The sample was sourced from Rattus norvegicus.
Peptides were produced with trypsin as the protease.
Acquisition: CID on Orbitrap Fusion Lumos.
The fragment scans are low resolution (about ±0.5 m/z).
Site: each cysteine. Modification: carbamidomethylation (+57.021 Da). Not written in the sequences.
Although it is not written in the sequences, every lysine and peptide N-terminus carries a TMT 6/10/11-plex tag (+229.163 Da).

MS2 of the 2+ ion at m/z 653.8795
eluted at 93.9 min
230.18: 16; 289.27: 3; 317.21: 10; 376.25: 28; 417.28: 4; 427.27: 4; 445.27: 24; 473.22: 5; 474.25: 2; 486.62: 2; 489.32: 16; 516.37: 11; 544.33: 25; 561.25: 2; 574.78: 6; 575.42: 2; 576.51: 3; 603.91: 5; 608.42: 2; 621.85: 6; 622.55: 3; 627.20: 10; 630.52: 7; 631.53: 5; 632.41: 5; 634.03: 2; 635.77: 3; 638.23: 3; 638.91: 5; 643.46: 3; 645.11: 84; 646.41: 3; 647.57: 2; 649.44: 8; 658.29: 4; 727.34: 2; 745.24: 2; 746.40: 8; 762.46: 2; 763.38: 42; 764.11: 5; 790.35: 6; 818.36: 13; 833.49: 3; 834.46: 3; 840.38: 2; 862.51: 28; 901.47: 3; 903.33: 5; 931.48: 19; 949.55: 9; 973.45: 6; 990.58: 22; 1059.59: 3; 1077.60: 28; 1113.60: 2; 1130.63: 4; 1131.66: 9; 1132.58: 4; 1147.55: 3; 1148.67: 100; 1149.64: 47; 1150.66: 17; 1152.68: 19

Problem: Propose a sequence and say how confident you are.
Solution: SQVNCLK
Reliability: 0.99

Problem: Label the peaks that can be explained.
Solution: 289.27 (a1), 317.21 (b1), 376.25 (y1), 417.28 (a2), 427.27 (b2-18), 445.27 (b2), 489.32 (y2), 516.37 (a3), 544.33 (b3), 632.41 (y3-17), 645.11 (p-18(2+)), 649.44 (y3), 658.29 (b4), 746.40 (y4-17), 763.38 (y4), 818.36 (b5), 862.51 (y5), 931.48 (b6), 973.45 (y6-17), 990.58 (y6)

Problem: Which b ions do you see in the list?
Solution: b1, b2, b3, b4, b5 and b6.